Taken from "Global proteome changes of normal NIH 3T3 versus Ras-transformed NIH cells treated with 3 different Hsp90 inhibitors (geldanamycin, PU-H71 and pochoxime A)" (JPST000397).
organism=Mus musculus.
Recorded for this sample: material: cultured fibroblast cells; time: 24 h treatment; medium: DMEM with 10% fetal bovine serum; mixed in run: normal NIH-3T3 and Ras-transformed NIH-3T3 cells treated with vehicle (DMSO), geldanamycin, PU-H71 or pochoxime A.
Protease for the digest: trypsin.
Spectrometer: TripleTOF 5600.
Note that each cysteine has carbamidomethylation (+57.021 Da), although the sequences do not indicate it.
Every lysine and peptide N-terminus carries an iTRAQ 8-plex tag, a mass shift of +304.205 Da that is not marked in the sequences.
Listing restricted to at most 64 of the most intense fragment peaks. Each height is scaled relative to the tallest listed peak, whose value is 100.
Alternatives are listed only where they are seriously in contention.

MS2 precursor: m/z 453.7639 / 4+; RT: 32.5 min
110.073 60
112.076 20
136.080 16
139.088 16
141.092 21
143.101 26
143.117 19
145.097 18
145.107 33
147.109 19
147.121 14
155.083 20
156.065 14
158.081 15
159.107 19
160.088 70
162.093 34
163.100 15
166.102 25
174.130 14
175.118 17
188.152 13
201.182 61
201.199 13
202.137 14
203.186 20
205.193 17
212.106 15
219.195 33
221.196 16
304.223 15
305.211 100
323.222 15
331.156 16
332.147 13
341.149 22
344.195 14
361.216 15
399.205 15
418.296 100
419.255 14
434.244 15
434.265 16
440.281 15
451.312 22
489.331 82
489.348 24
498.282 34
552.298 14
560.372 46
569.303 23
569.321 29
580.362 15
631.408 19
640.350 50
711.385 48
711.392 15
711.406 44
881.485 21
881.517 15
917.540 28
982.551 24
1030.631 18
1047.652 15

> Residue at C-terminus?
Arginine, i.e. R.

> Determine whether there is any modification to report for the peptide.
No reportable modification.

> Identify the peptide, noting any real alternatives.
LAAAQATGLAAAHSVR
Estimated confidence: near certain, 99%
Other possibilities: none

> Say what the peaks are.
y1 at 175.118 | y3 at 361.216 | y4 at 498.282 | y5 at 569.321 | y6 at 640.350 | y7 at 711.392 | y9 at 881.485 | y10 at 982.551 | b1 at 418.296 | b2 at 489.331 | b3 at 560.372 | b4 at 631.408 | y3-NH3 at 344.195 | y5-NH3 at 552.298 | imm(H) at 110.073 | tag ion at 305.211